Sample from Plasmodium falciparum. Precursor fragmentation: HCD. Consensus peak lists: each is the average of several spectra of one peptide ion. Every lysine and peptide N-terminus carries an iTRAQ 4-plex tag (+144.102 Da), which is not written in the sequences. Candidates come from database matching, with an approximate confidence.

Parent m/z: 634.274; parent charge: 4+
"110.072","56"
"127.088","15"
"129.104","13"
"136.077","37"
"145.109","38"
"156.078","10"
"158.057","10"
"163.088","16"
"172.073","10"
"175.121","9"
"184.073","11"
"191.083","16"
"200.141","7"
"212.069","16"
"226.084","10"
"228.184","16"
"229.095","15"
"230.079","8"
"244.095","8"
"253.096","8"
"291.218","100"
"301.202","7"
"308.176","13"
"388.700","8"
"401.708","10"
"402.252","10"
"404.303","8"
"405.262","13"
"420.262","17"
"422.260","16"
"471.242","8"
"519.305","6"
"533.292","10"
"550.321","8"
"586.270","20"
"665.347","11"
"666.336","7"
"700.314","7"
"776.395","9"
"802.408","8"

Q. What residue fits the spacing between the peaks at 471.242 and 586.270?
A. A difference of 115.028 is observed; it matches aspartate (D), residue mass 115.027.

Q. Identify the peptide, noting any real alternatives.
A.
1. YYDNQGNNENNMMHDQMK [firm, 99%]

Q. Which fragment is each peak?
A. 110.07 -> H immonium, 136.08 -> Y immonium, 145.11 -> intact tag, 172.07 -> GN internal, 226.08 -> NE-H2O internal, 229.10 -> NN internal, 230.08 -> DN internal, 244.10 -> NE internal, 253.10 -> HD internal, 291.22 -> y1, 308.18 -> b1, 401.71 -> y5++, 422.26 -> y2, 471.24 -> b2, 533.29 -> y3-NH3, 550.32 -> y3, 586.27 -> b3, 665.35 -> y4, 700.31 -> b4, 802.41 -> y5